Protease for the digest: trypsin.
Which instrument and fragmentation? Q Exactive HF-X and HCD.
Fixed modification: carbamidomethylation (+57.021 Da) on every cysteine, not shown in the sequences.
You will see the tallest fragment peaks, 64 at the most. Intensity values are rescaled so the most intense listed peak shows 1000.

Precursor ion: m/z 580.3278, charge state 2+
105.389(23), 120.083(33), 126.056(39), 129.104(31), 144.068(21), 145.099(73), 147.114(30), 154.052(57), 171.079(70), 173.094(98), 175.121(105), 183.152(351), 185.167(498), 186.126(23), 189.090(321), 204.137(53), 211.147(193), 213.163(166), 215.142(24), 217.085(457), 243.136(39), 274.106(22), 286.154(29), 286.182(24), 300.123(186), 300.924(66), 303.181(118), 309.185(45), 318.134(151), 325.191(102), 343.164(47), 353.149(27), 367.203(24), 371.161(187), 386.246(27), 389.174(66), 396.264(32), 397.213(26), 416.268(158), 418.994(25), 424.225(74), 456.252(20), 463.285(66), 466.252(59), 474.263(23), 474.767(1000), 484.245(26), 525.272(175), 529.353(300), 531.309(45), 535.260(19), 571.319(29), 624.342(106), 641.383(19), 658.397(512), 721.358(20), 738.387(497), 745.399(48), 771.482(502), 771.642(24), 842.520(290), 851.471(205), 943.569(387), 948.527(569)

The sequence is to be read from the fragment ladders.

Since the precursor at m/z 580.3278 has charge 2+, its neutral mass is 1158.641 Da.

y series (read from the C-terminus; start 19.018, water plus a proton):
y1 175.121: +156.103 = R
y2 303.181: +128.060 = Q
y3 416.268: +113.087 = L/I
y4 529.353: +113.085 = L/I
y5 658.397: +129.044 = E
y6 771.482: +113.085 = L/I
y7 842.520: +71.038 = A
y8 943.569: +101.049 = T
From the final y ion to the whole peptide (MH+): 216.08 = a gap that fits D + T, or E + S (order open)

b ions read from the N-terminal end; the starting point is a proton (1.007):
b2 217.085: +216.078 = a gap that fits D + T, or E + S (order open)
b3 318.134: +101.049 = T
b4 389.174: +71.040 = A

Putting the steps together: (216.078 Da)TALELLQR. This is not a full sequence. I and L are not distinguished.

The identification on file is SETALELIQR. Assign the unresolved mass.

216.078: SE, 216.075 by calculation
Calculated mass 1158.624 Da; observed 1158.641 Da.

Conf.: 0.99
Explained peaks: 145.099 is int. TA-28, 173.094 is int. TA, 175.121 is y1, 189.090 is a2, 215.142 is int. LE-28, 217.085 is b2, 243.136 is int. LE, 286.154 is y2-17, 286.182 is int. TAL, 300.123 is b3-18, 303.181 is y2, 318.134 is b3, 371.161 is b4-18, 386.246 is y6^2, 389.174 is b4, 416.268 is y3, 463.285 is y8-18^2, 484.245 is b5-18, 529.353 is y4, 571.319 is precursor-18^2, 658.397 is y5, 771.482 is y6, 842.520 is y7, 943.569 is y8
Probably co-isolated: VLPLNVTGYGK [z=2] - 147.114 is y1, 204.137 is y2, 213.163 is b2, 367.203 is y3, 424.225 is y4, 525.272 is y5, 624.342 is y6, 738.387 is y7, 851.471 is y8, 948.527 is y9